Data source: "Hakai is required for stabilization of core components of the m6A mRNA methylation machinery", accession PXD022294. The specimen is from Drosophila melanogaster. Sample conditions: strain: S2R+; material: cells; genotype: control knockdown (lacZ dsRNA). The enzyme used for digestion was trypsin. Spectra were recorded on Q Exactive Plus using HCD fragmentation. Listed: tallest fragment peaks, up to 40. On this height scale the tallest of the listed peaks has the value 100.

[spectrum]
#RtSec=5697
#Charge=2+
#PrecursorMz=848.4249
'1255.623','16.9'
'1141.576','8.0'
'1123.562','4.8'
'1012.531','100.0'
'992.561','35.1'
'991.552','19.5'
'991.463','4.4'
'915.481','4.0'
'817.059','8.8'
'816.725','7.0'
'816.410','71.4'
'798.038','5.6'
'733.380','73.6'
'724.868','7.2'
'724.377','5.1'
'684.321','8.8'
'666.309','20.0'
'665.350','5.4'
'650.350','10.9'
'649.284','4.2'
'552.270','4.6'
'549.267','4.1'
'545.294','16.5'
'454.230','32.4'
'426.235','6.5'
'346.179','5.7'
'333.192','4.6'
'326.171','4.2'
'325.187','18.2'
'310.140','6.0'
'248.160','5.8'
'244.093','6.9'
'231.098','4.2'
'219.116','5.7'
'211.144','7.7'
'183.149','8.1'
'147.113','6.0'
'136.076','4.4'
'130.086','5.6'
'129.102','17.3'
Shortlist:
1) ETPLNEPVPSSPAETK, very strong, 99%
PTMs: none | Monoisotopic mass: 1694.8363 Da | Cleavages seen: 9 of 15 | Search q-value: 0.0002 | Source protein: Short stop, isoform H (shot, A1Z9J3) | Residues: 3334-3349 | Protein's organism: Drosophila melanogaster | Measured neutral mass: 1694.835 Da
Peaks accounted for:
129.102  y1-H2O
130.086  y1-NH3
147.113  y1
183.149  internal PL-CO
211.144  internal PL
231.098  b2
244.093  internal NE
248.160  y2
310.140  b3-H2O
325.187  internal PLN
326.171  internal EPV
426.235  internal TPLN
454.230  internal PLNE
545.294  y5
650.350  internal PLNEPV
666.309  b6-H2O
684.321  b6
724.377  y14-H2O 2+
724.868  y14-NH3 2+
733.380  y14 2+
816.410  y8
915.481  y9
1012.531  y10
1123.562  y11-H2O
1141.576  y11
1255.623  y12